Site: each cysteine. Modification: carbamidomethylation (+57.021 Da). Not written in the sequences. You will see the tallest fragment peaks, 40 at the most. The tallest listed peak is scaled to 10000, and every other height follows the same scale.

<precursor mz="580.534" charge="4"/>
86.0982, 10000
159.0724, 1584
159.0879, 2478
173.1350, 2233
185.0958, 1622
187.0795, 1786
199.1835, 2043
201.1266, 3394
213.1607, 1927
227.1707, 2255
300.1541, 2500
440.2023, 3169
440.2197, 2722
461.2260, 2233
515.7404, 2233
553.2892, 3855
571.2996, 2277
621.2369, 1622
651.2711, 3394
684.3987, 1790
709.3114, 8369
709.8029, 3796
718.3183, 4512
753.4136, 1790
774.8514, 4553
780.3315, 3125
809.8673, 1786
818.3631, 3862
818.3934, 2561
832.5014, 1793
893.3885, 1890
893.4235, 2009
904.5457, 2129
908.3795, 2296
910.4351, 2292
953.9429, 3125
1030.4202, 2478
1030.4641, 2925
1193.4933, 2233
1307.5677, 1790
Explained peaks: 86.10 (imm L/I) | 300.15 (b3) | 515.74 (y8(2+)) | 553.29 (b6-H2O) | 571.30 (b6) | 651.27 (y5) | 684.40 (b7) | 709.31 (y11-H2O(2+)) | 709.80 (y11-NH3(2+)) | 718.32 (y11(2+)) | 753.41 (b8-H2O) | 774.85 (y12(2+)) | 780.33 (y6) | 809.87 (y13-NH3(2+)) | 818.36 (y13(2+)) | 893.39 (y7) | 910.44 (y15(2+)) | 953.94 (y16(2+)) | 1030.46 (y8) | 1307.57 (y10)
Candidates:
1) DALLSALSIQNYHLECNETK, very strong
Elemental formula: C99H159N27O35S
Intensity explained: 61%
Backbone bonds with an ion: 12 of 19
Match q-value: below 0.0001
Protein: Spectrin beta chain, non-erythrocytic 1 (SPTBN1, Q01082)
Organism: Homo sapiens

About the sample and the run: This one is from Homo sapiens. Enzymatic digestion was performed using trypsin. Spectra from TripleTOF 5600.